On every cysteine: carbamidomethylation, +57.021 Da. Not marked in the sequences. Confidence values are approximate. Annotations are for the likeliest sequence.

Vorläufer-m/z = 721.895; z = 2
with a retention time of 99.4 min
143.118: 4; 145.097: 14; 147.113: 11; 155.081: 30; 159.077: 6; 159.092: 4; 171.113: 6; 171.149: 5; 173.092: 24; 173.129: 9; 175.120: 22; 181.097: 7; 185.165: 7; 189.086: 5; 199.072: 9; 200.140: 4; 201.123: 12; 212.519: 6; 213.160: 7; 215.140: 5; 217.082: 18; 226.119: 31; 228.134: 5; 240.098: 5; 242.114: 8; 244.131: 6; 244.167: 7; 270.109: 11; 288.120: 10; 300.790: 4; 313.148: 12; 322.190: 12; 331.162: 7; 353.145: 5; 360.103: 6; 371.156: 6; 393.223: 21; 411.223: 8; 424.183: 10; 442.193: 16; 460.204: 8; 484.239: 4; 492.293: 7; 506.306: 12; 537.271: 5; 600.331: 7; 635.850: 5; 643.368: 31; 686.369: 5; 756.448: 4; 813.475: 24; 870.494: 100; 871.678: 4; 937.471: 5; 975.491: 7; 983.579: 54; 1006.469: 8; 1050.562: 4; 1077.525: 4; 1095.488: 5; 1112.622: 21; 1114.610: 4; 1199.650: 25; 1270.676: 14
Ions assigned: 175.12 [y1]; 322.19 [y2]; 393.22 [y3]; 506.31 [y4]; 643.37 [y5]; 756.45 [y6]; 813.48 [y7]; 870.49 [y8]; 983.58 [y9]; 492.29 [y9++]; 1112.62 [y10]; 1199.65 [y11]; 600.33 [y11++]; 1270.68 [y12]; 635.85 [y12++]; 686.37 [y13++]; 173.09 [b2]; 244.13 [b3]; 331.16 [b4]; 460.20 [b5]; 937.47 [b10]; 1050.56 [b11]; 155.08 [b2-H2O]; 226.12 [b3-H2O]; 313.15 [b4-H2O]; 442.19 [b5-H2O]; 145.10 [a2]; 143.12 [internal LG-CO]; 159.08 [internal AS]; 171.11 [internal LG]; 189.09 [internal SE-CO]; 199.07 [internal SE-H2O]; 217.08 [internal SE]; 228.13 [internal LGG]; 270.11 [internal ASE-H2O]; 288.12 [internal ASE]
Candidate sequences: {"ATASELGGIHLAFR": "very high, 99%"}
Molecular formula: C64H103N19O19
Explained intensity: 77%
Protein match: 3-oxoacyl-[acyl-carrier-protein] reductase (Cbr4, Q7TS56)
Residues: 41-54
Organism: Rattus norvegicus
Measured neutral mass: 1441.775 Da

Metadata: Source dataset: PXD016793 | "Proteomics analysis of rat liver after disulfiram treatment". Species sampled: Rattus norvegicus. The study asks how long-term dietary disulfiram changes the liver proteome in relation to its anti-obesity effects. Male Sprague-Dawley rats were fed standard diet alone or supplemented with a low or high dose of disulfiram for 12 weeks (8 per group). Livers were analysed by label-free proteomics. Experimental condition: strain: Sprague-Dawley; material: liver; treatment: disulfiram; dose: 100 mg/kg body weight; medium: standard diet; time: 12 weeks. Cleavage enzyme: trypsin. Tandem mass spectra were obtained on Q Exactive by means of HCD fragmentation.